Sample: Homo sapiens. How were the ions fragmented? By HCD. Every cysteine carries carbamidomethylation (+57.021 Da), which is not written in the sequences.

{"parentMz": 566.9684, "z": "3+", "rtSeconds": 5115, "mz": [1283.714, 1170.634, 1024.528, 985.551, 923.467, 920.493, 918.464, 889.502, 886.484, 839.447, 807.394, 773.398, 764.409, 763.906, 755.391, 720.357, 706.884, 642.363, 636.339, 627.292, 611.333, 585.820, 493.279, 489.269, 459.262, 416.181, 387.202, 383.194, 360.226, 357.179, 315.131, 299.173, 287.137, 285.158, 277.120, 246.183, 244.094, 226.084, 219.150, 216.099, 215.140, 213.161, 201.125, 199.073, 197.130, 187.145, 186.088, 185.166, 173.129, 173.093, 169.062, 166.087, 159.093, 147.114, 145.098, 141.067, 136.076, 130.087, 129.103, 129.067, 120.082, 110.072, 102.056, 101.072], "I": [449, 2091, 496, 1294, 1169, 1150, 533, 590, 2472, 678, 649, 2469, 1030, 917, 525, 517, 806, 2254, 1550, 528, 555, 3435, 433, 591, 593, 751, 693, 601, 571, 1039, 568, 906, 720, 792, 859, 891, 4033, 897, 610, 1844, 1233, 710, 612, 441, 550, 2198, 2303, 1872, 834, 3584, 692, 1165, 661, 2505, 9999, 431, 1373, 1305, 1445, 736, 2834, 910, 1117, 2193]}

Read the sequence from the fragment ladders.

The precursor appears at m/z 566.9684 with charge 3+; its neutral mass is 1697.883 Da.

y series, read from the C-terminus, beginning at water plus a proton (19.018):
y1 147.114: +128.096 = K
y2 246.183: +99.069 = V
y3 360.226: +114.043 = N
y4 489.269: +129.043 = E
y5 636.339: +147.070 = F
y6 773.398: +137.059 = H
y7 886.484: +113.086 = L/I
y8 985.551: +99.067 = V
y10 1170.634: +185.083 = a gap (could be A + N, or G + Q, in either order)
y11 1283.714: +113.080 = L/I
MH+ exceeds the last y ion by 415.18, corresponding to a stretch that the mass alone does not identify

The b series goes from the N-terminus, and its starting value is a proton (1.007):
b2 173.093: +172.086 = a gap (could be A + T, in either order)
b3 287.137: +114.044 = N
b4 416.181: +129.044 = E

The steps fix [gap 172.086]NEL[gap 185.083]VLHFENVK, where a mass stands for residues that they leave open. Any L could be I.

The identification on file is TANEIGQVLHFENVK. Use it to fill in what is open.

Gap 172.086 -> TA (172.085)
Gap 185.083 -> GQ (185.080)
Its calculated mass is 1697.874 Da, and the precursor gives 1697.883.

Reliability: 0.99
Marked peaks: y1 +K at 147.114 | y2 +V at 246.183 | y3 +N at 360.226 | y4 +E at 489.269 | y5 +F at 636.339 | y6 +H at 773.398 | y6++ at 387.202 | y7 +L at 886.484 | y8 +V at 985.551 | y8++ at 493.279 | y10 +GQ at 1170.634 | y10++ at 585.820 | y11 +I at 1283.714 | y11++ at 642.363 | y12++ +E at 706.884 | y13++ +N at 763.906 | b2 +TA at 173.093 | b3 +N at 287.137 | b4 +E at 416.181 | y1-H2O at 129.103 | y1-NH3 at 130.087 | y6-H2O at 755.391 | a2 at 145.098 | VL-CO internal at 185.166 | AN internal at 186.088 | VL internal at 213.161 | NE-CO internal at 216.099 | NE-H2O internal at 226.084 | NE internal at 244.094 | FE internal at 277.120 | GQV internal at 285.158 | IGQ internal at 299.173 | ANE internal at 315.131 | NEI internal at 357.179 | immonium Q at 101.072 | immonium E at 102.056 | immonium H at 110.072 | immonium F at 120.082 | y13++ isotope at 764.409